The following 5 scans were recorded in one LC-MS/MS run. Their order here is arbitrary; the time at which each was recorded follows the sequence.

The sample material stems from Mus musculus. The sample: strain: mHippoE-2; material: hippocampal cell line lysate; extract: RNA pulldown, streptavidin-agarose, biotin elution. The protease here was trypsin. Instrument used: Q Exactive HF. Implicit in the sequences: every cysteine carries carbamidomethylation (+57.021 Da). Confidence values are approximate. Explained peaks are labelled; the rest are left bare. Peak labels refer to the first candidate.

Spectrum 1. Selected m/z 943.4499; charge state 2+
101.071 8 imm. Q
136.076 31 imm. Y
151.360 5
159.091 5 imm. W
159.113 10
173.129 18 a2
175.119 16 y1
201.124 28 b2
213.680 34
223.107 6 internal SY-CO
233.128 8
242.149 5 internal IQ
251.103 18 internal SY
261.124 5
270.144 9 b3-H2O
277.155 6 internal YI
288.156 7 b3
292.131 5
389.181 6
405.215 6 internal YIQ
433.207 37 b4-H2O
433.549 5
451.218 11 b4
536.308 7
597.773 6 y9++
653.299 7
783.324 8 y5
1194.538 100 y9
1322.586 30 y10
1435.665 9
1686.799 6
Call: SISYIQPNTVCFWDR - very high
Retention time: 77.8 min

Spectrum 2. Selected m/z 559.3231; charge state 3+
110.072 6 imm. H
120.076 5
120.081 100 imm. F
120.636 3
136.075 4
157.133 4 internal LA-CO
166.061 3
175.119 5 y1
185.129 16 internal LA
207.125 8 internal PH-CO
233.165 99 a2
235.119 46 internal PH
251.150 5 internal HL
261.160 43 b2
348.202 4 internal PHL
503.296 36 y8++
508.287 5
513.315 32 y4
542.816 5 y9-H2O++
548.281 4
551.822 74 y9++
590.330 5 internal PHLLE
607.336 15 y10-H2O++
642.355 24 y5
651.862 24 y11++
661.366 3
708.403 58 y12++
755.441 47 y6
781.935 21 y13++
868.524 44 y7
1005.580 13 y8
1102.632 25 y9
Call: LFLAEPHLLEPQLR - very high
Retention time: 78.0 min

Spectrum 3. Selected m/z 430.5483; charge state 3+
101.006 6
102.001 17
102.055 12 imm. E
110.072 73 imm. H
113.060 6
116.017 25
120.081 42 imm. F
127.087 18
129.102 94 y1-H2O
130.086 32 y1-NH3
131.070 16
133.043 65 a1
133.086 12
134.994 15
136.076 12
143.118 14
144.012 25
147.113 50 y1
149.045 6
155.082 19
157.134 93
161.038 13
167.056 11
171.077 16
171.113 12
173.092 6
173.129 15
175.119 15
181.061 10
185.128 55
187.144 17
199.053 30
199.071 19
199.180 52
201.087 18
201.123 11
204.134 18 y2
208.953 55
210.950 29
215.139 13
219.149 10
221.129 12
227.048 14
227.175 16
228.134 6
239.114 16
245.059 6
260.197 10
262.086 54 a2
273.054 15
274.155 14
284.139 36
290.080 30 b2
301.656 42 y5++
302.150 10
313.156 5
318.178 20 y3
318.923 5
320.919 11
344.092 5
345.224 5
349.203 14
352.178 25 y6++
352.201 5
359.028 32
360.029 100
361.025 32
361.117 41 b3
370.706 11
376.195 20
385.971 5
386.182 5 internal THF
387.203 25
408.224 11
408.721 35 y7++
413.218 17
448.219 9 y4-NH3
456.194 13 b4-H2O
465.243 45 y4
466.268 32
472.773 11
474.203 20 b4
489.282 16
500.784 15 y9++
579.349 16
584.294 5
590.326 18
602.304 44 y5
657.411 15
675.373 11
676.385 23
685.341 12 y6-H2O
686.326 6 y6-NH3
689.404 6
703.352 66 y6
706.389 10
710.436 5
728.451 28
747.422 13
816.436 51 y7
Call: CEAIITHFNGK - very high
Retention time: 42.3 min

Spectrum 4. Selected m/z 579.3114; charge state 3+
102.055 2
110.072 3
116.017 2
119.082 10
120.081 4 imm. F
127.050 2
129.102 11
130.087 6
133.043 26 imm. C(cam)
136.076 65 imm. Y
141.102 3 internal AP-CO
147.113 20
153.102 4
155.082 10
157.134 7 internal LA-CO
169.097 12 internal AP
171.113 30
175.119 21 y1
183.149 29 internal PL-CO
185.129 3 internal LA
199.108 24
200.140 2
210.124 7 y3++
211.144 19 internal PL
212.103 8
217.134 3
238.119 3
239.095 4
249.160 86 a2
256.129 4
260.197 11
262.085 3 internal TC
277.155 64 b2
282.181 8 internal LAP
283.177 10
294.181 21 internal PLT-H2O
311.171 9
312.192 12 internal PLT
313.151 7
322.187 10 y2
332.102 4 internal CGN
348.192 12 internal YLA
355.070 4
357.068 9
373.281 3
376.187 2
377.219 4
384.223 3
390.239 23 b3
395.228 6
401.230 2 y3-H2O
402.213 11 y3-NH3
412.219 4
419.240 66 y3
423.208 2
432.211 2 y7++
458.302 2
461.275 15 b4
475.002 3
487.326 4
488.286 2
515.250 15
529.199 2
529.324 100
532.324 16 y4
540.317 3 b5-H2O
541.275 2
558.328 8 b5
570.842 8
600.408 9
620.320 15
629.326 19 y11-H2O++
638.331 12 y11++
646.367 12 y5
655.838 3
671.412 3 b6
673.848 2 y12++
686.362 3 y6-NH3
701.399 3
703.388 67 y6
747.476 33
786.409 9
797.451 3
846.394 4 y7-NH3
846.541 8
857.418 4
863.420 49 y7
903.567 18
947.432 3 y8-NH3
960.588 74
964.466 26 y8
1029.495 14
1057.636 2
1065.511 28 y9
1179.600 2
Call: LYLAPLTTCGNLPFR - very high
Probable co-eluting peptide: TPGGVFLNLLK, 2+, precursor 579.85. Ions: 147.113 y1, 199.108 b2, 256.129 b3, 260.197 y2, 313.151 b4, 373.281 y3, 412.219 b5, 487.326 y4, 600.408 y5, 747.476 y6, 786.409 b8, 846.541 y7, 903.567 y8, 960.588 y9, 1057.636 y10
Retention time: 85.8 min

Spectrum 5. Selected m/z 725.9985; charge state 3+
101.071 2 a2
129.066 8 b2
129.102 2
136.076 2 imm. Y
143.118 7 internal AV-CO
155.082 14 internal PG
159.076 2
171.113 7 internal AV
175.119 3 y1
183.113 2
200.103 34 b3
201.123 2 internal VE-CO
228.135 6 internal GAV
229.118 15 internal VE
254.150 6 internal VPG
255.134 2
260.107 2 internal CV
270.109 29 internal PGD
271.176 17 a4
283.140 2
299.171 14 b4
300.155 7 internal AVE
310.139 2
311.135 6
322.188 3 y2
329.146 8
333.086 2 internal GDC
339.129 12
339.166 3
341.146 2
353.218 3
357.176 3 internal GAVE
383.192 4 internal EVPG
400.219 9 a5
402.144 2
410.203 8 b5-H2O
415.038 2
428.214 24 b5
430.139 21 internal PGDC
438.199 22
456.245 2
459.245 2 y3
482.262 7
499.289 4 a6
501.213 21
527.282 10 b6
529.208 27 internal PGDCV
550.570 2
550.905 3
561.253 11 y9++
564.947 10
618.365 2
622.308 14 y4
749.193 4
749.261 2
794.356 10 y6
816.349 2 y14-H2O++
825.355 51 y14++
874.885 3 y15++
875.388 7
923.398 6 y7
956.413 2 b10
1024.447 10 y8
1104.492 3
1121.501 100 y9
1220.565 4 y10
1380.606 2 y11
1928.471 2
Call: AGAVEVPGDCVPTEGDYHFR - very high
Retention time: 56.7 min